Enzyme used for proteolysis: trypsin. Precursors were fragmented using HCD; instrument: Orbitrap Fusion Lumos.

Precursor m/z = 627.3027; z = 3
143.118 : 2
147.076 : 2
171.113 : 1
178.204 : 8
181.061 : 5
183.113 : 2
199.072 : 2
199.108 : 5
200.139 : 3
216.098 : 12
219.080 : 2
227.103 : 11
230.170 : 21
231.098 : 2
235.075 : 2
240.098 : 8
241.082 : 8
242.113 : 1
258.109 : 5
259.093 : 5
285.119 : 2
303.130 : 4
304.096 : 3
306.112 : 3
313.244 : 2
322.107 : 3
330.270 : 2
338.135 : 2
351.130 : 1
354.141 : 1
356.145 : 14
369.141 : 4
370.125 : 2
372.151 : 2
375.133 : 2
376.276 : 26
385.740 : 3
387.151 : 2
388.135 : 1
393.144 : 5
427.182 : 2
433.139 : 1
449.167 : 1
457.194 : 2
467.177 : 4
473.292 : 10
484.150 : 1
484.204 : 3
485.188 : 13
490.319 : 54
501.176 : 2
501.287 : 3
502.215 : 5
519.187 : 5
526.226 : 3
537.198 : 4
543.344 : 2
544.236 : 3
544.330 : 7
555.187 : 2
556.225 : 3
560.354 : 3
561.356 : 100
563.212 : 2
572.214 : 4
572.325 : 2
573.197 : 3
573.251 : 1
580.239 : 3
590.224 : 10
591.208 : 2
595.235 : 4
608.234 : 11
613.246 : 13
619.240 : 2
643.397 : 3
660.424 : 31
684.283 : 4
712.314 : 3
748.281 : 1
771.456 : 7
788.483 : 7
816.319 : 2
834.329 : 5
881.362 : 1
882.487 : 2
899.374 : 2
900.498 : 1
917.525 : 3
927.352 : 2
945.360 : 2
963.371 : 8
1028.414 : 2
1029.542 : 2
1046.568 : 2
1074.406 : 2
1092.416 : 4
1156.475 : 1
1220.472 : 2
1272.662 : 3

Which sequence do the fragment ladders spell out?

Taking the precursor at m/z 627.3027 with its charge of 3+, we get a neutral mass of 1878.886 Da.

y ladder, read from the C-terminal end, beginning with water plus a proton (19.018):
y1 376.276: +357.258 = K(+229.16)
y2 490.319: +114.043 = N
y3 561.356: +71.037 = A
y4 660.424: +99.068 = V
y5 788.483: +128.059 = Q
y6 917.525: +129.042 = E
y7 1046.568: +129.043 = E
y9 1272.662: +226.094 = a gap that may be E + P (this step gives no order)
The last y ion falls 607.23 short of MH+, which corresponds to a gap (residues unknown)

For the b series, read from the N-terminus and start from a proton (1.007):
b2 216.098: +215.091 = a gap that may be N + T, or Q + S (this step gives no order)
b3 303.130: +87.032 = S
b5 537.198: +234.068 = a gap that may be M(+15.99) + S (this step gives no order)
b6 608.234: +71.036 = A
b8 834.329: +226.095 = a gap that may be E + P (this step gives no order)
b9 963.371: +129.042 = E
b10 1092.416: +129.045 = E
b11 1220.472: +128.056 = Q

Sequence with mass gaps: {215.091}S{234.068}A{226.095}EEQVANK(tmt).

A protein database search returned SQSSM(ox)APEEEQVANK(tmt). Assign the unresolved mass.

215.091: SQ, 215.091 by calculation
234.068: SM(ox), 234.067 by calculation
226.095: PE, 226.095 by calculation
Calculated mass 1878.883 Da; observed 1878.886 Da.

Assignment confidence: 99%
Labelled peaks:
- 143.118: internal-VA-CO
- 171.113: internal-VA
- 199.072: b2-NH3
- 199.108: internal-PE-CO
- 216.098: b2
- 219.080: internal-M(ox)A
- 227.103: internal-PE
- 230.170: cleaved tag
- 231.098: internal-EE-CO
- 235.075: internal-SM(ox)
- 240.098: internal-EQ-H2O
- 241.082: internal-EE-H2O
- 258.109: internal-EQ
- 259.093: internal-EE
- 285.119: b3-H2O
- 303.130: b3
- 304.096: internal-SSM(ox)-H2O
- 306.112: internal-SM(ox)A
- 322.107: internal-SSM(ox)
- 338.135: internal-PEE-H2O
- 356.145: internal-PEE
- 369.141: internal-EEQ-H2O
- 370.125: internal-EEE-H2O
- 372.151: b4-H2O
- 376.276: y1
- 387.151: internal-EEQ
- 388.135: internal-EEE
- 393.144: internal-SSM(ox)A
- 427.182: internal-APEE
- 473.292: y2-NH3
- 485.188: internal-PEEE
- 490.319: y2
- 519.187: b5-H2O
- 537.198: b5
- 543.344: y3-H2O
- 544.236: b6-CH4SO
- 544.330: y3-NH3
- 561.356: y3
- 580.239: a6
- 590.224: b6-H2O
- 591.208: b6-NH3
- 608.234: b6
- 613.246: internal-PEEEQ
- 643.397: y4-NH3
- 660.424: y4
- 712.314: internal-PEEEQV
- 771.456: y5-NH3
- 788.483: y5
- 816.319: b8-H2O
- 834.329: b8
- 899.374: b9-CH4SO
- 900.498: y6-NH3
- 917.525: y6
- 945.360: b9-H2O
- 963.371: b9
- 1028.414: b10-CH4SO
- 1029.542: y7-NH3
- 1046.568: y7
- 1074.406: b10-H2O
- 1092.416: b10
- 1156.475: b11-CH4SO
- 1220.472: b11
- 1272.662: y9